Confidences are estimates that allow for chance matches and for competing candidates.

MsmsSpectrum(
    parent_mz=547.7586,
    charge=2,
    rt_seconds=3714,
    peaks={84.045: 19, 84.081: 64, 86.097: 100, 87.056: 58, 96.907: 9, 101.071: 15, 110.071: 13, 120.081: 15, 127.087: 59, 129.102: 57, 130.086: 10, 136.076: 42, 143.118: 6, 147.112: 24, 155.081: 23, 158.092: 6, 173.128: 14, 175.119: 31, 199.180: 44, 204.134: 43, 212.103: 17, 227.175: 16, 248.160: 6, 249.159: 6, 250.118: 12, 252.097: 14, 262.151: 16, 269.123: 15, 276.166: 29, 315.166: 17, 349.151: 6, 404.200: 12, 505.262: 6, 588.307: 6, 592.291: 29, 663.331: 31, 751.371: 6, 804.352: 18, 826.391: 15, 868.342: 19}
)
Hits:
1) GPNYASTAEGK [99%]
Formula: C46H71N13O18
Mass error: -1.2 ppm
Measured neutral mass: 1093.503 Da
Peptide ends: one end was not made by the enzyme
Order taken from the database: G1-P2, T7-E9
Ion assignments: 147.112 y1 +K, 204.134 y2 +G, 505.262 y5 +TAE, 592.291 y6 +S, 663.331 y7 +A, 826.391 y8 +Y, 155.081 b2 +GP, 269.123 b3 +N, 129.102 y1-H2O, 130.086 y1-NH3, 315.166 y3-H2O, 252.097 b3-NH3, 127.087 a2, 349.151 NYA internal, 84.045 imm E-H2O, 84.081 imm K-NH3, 87.056 imm N, 136.076 imm Y

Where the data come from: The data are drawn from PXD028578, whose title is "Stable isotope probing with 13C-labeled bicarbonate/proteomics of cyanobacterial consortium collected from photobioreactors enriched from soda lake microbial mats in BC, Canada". Taxonomy: Phormidium sp. OSCR. Sample conditions: material: cell pellet; treatment: 13C-bicarbonate (2% 13C); setting: stirred photobioreactor, 16:8 h light:dark. Proteolytic enzyme: trypsin. The mass spectrometer used was Q Exactive, with HCD as the fragmentation method.